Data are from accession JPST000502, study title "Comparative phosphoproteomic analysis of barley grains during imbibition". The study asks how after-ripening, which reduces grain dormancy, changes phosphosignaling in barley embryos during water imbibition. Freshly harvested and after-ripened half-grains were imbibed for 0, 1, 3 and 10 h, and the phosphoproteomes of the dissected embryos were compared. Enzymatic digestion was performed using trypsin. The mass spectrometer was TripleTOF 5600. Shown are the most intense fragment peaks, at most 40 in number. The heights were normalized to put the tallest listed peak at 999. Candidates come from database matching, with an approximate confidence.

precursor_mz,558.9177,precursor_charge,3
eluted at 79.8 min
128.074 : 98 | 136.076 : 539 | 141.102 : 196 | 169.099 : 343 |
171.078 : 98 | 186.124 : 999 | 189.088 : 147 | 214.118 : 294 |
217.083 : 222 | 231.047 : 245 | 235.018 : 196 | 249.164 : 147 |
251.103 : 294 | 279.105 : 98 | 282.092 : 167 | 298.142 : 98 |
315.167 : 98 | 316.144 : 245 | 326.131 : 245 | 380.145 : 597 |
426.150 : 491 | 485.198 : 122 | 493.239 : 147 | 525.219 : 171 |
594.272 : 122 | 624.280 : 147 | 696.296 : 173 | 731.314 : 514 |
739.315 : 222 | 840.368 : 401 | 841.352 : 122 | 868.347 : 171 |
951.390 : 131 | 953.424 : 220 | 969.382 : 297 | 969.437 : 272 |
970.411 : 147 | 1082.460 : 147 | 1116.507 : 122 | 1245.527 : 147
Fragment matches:
ion	m/z
y5	868.347
y6	969.382
y6^2	485.198
y7	1082.460
y8	1245.527
y10^2	731.314
b2	214.118
b3	315.167
y6-H2O	951.390
b3-NH3	298.142
a2	186.124
int. TDY	380.145
imm. Y	136.076
Candidate peptides:
1. NVTDYITDVVC(+305.07)K: less likely